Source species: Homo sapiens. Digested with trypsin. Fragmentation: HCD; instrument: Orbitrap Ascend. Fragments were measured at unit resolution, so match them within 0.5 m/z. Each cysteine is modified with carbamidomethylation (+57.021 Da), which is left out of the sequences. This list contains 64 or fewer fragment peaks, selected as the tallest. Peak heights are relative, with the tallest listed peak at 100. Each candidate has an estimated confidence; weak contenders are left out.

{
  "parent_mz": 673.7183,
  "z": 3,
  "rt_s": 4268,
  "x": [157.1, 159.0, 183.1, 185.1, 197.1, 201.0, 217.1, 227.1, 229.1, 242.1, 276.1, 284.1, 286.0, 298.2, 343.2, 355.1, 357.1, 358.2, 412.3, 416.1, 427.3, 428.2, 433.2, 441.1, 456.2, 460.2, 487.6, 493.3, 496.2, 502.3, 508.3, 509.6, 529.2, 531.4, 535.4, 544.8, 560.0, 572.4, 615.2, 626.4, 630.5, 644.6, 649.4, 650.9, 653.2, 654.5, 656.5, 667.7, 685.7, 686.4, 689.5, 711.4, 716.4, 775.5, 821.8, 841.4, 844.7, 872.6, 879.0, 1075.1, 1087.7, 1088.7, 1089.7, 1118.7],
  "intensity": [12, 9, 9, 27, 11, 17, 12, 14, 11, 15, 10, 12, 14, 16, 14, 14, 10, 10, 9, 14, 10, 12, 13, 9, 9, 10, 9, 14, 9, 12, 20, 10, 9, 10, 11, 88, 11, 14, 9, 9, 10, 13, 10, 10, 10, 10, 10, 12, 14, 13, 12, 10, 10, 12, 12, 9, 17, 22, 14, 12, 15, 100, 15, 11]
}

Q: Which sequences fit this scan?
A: DCTSALALVPFSIK[+8.0142]PLLR[+10.0083] (prob. 99%)

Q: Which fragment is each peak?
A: 185.1 [y1] | 276.1 [b2] | 298.2 [y2] | 508.3 [y4] | 544.8 [y9²⁺] | 650.9 [y11²⁺] | 667.7 [p-H2O³⁺] | 686.4 [y12²⁺] | 844.7 [y7] | 872.6 [y16²⁺] | 1088.7 [y9] | 1089.7 [y9 13C]

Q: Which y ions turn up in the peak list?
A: y1, y2, y4, y7, y9, y11, y12 and y16.

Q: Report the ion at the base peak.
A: You are looking at y9 at m/z 1088.7, which corresponds to the last 9 residues (PFSIKPLLR), charge 1+.